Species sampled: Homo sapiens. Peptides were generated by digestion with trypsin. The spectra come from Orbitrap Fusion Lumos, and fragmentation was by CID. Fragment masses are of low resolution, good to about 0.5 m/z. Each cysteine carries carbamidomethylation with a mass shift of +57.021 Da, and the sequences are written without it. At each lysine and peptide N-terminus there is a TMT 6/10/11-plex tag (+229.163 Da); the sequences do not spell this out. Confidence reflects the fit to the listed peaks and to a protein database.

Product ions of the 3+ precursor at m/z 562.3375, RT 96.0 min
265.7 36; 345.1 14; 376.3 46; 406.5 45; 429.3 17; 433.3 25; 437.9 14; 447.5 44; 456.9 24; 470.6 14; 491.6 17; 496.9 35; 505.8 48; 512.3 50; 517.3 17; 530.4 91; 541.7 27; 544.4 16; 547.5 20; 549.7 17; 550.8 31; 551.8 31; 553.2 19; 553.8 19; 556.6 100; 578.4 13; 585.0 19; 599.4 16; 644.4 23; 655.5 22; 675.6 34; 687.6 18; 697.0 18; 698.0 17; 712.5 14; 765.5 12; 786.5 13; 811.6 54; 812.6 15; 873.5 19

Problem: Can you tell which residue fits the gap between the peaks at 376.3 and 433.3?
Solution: The observed gap, 57.0, agrees with the residue mass of glycine (G), 57.0.

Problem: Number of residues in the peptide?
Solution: Number of residues: 11.

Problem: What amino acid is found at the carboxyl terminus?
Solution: Lysine, symbol K.

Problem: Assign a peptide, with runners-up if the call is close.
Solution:
#1 LQQLVTENPGK	0.99

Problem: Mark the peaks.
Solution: 265.7 is y3 2+ | 376.3 is y1 | 406.5 is b5 2+ | 433.3 is y2 | 437.9 is y6 2+ | 456.9 is b6 2+ | 512.3 is y3-H2O or b7-H2O 2+ | 530.4 is y3 | 556.6 is parent-H2O 3+ | 578.4 is b8 2+ | 644.4 is y4 | 655.5 is b10 2+ | 712.5 is b4 | 811.6 is b5 | 812.6 is b5 13C

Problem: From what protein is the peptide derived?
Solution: Nucleotidyltransferase MB21D2 (MB21D2, Q8IYB1), residues 458 to 468.

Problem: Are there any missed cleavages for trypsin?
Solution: Zero missed sites.

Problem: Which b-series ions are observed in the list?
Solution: b4, b5, b6, b8 and b10.

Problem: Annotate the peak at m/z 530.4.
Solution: m/z 530.4: y3, the last 3 residues (PGK), charge 1+.